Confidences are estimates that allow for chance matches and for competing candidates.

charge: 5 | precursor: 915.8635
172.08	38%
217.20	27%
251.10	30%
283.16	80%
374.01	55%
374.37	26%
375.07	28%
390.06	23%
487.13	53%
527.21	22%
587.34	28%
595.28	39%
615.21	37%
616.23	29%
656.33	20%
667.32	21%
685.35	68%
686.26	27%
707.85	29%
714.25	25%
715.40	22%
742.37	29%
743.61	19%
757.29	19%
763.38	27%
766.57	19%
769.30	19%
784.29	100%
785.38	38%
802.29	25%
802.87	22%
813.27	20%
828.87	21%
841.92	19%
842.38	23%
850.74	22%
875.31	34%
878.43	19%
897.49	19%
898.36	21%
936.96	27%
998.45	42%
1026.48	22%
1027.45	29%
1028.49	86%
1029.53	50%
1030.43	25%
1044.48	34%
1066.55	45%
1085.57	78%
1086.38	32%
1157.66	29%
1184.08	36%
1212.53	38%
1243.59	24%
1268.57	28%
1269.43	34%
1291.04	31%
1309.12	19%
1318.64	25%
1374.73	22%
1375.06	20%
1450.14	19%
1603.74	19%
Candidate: unidentified

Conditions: For digestion, trypsin was used. Fragmentation method: HCD. Low-resolution MS/MS; allow 0.5 m/z on fragment masses.